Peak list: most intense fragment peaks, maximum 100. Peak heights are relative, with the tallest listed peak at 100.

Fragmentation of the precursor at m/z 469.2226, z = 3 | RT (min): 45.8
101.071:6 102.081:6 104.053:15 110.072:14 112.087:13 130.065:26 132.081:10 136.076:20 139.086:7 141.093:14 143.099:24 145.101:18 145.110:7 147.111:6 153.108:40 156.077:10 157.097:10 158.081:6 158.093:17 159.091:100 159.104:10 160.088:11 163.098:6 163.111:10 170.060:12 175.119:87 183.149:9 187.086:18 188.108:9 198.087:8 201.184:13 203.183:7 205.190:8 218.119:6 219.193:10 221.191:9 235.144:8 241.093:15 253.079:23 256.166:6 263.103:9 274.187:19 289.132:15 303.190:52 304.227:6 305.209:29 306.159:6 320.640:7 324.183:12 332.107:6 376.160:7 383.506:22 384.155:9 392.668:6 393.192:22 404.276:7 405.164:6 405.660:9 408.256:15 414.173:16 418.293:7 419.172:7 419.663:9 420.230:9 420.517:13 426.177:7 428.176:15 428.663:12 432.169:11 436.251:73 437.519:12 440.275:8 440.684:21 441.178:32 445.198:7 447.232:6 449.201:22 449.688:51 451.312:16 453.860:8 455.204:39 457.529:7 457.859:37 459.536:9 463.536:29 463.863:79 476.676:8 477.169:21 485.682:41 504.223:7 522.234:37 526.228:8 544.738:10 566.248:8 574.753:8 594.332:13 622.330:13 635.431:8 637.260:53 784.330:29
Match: [iTRAQ8plex]-MWFDESMR - confident, 99%
Mods: an iTRAQ 8-plex tag on the N-terminus
Elemental formula: C55[13C]7H92N15[15N]O17S2
Calculated mass: 1404.6473 Da
Precursor mass error: -0.9 ppm
Explained intensity: 31%
Bonds covered: 7 of 7
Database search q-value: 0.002
Annotated peaks:
175.119,y1
306.159,y2
393.192,y3
522.234,y4
637.260,y5
784.330,y6
392.668,y6 2+
436.251,b1
622.330,b2
158.093,y1-NH3
289.132,y2-NH3
376.160,y3-NH3
504.223,y4-H2O
384.155,y6-NH3 2+
408.256,a1
594.332,a2
332.107,internal DES
104.053,M immonium
112.087,R-NH3 immonium
159.091,W immonium

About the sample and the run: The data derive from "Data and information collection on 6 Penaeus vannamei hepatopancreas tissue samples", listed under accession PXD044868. The sample originates from Penaeus vannamei. Experimental condition: material: hepatopancreas; treatment: white spot syndrome virus infection; time: 12 h post infection. Digested with trypsin. The mass spectrometer used for acquisition was Q Exactive HF.